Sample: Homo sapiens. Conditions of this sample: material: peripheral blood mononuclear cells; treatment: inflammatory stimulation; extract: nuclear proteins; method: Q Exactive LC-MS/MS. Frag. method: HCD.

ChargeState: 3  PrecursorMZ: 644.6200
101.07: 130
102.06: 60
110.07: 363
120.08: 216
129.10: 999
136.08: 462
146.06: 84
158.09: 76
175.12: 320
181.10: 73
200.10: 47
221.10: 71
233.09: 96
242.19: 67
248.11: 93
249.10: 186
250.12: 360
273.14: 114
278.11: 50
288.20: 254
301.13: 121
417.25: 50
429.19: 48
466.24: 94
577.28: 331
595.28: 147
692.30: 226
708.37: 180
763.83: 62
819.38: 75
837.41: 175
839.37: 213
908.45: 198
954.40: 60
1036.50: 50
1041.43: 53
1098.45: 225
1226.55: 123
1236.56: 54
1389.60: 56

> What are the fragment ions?
175.12 -> y1, 288.20 -> y2, 417.25 -> y3, 577.28 -> y4, 692.30 -> y5, 839.37 -> y6, 954.40 -> y7, 1041.43 -> y8, 1098.45 -> y9, 1226.55 -> y10, 1389.60 -> y11, 763.83 -> y12(2+), 278.11 -> b2, 158.09 -> y1-17, 250.12 -> a2, 273.14 -> internal HY-28, 301.13 -> internal HY, 429.19 -> internal YQH, 101.07 -> Q immonium, 102.06 -> E immonium, 110.07 -> H immonium, 120.08 -> F immonium, 136.08 -> Y immonium

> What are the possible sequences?
NYQHYKGSDFDC[Carbamidomethyl]ELR
Certainty: 99%

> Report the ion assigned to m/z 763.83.
The peak at m/z 763.83 is the ion y12(2+), which here means the last 12 residues (HYKGSDFDCELR), charge 2+.

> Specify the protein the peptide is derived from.
Heterogeneous nuclear ribonucleoprotein K (HNRNPK, P61978), residues 134 to 148.